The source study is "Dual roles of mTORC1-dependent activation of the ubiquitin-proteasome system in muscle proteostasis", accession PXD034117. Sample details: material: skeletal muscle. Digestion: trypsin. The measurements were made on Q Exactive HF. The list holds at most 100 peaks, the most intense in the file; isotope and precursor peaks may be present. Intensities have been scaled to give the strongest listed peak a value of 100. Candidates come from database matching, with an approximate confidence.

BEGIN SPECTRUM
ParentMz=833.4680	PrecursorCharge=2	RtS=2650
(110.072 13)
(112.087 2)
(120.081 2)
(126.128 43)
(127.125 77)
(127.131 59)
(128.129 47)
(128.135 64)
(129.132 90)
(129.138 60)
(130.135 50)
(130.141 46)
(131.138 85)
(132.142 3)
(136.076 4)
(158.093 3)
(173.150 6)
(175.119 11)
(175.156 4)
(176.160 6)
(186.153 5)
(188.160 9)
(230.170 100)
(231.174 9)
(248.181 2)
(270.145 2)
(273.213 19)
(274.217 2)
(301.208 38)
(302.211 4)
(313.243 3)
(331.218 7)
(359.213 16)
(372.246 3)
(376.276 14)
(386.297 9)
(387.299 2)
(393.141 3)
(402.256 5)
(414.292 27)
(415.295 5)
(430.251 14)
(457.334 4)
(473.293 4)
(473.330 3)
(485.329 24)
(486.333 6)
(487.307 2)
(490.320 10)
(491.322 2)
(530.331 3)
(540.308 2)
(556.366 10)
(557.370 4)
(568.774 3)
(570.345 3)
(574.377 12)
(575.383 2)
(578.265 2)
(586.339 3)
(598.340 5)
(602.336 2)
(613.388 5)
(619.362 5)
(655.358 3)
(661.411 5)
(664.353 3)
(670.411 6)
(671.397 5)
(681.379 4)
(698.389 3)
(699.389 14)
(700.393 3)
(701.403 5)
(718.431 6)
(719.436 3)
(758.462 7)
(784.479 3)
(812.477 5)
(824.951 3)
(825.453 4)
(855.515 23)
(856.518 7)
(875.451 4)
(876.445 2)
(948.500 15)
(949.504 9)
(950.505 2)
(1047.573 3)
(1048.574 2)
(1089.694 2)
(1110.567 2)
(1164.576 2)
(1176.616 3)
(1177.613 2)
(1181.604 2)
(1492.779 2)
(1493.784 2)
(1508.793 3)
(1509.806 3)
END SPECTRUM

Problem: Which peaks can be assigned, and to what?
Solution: tag reporter (126.13); tag reporter (127.13); tag reporter (127.13); tag reporter (128.13); tag reporter (128.14); tag reporter (129.13); tag reporter (129.14); tag reporter (130.14); tag reporter (130.14); tag reporter (131.14); tag reporter 13C (132.14); immonium Y (136.08); cleaved tag (230.17); cleaved tag 13C (231.17); a1 (273.21); a1 13C (274.22); b1 (301.21); b1 13C (302.21); a2 (386.30); a2 13C (387.30); int. GGYD (393.14); b2 (414.29); b2 13C (415.30); a3 (457.33); y2-NH3 (473.29); b3 (485.33); b3 13C (486.33); y2 (490.32); y2 13C (491.32); b4 (556.37); b4 13C (557.37); y3-NH3 (602.34); b5 (613.39); y3 (619.36); b6 (670.41); y4-NH3 (701.40); y4 (718.43); y4 13C (719.44); p-NH3(2+) (824.95); p-NH3(2+) 13C (825.45); b8 (948.50); b8 13C (949.50); b8 13C2 (950.51); b9 (1047.57); b9 13C (1048.57); y8 (1110.57); y9-NH3 (1164.58); b10 (1176.62); b10 13C (1177.61); y9 (1181.60)

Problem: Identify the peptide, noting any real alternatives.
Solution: [TMT6plex]-ALAAGGYDVEK[TMT6plex]N (confidence 99%)

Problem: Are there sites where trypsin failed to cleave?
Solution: n = 1; after K11.

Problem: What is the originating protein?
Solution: Histone H1.5 (H1-5, P43276), residues 65 to 76; number of other genes with the same peptide: 1.

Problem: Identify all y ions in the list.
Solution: y2, y3, y4, y8 and y9.